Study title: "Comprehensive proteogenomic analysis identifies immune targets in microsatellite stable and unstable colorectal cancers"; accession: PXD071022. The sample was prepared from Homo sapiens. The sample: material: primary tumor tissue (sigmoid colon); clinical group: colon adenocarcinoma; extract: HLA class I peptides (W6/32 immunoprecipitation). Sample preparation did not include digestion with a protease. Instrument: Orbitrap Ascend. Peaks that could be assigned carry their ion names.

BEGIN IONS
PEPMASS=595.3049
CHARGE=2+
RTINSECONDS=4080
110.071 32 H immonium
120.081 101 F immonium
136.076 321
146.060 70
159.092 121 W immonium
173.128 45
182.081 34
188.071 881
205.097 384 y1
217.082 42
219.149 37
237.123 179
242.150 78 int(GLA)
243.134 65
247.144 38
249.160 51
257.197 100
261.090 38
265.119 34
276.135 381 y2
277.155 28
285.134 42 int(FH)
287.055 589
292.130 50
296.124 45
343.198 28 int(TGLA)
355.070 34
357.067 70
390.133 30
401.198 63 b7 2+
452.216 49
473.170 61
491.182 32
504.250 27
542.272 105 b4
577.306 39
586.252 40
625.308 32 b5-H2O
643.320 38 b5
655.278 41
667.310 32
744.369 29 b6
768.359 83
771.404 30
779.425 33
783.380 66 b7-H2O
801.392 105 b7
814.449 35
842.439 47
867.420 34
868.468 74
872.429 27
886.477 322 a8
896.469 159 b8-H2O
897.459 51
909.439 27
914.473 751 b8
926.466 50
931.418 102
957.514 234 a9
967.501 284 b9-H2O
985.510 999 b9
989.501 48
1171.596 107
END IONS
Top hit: KEFHTTGLAW
How sure: high
Lower-ranked matches: -
PTMs: none
Molecular formula: C56H80N14O15
Calculated mass: 1188.5928 Da
Intensity explained: 53%
Bond coverage: 6 of 9
Protein's organism: Homo sapiens
Measured neutral mass: 1188.595 Da
Stretches of unproven order: K1-H4
Probably mixed in: TYM[+15.9949]KDLYQL (2+, m/z 595.79): 265.119 (b2); 655.278 (b5); 768.359 (b6); 779.425 (y6); 926.466 (y7); 931.418 (b7)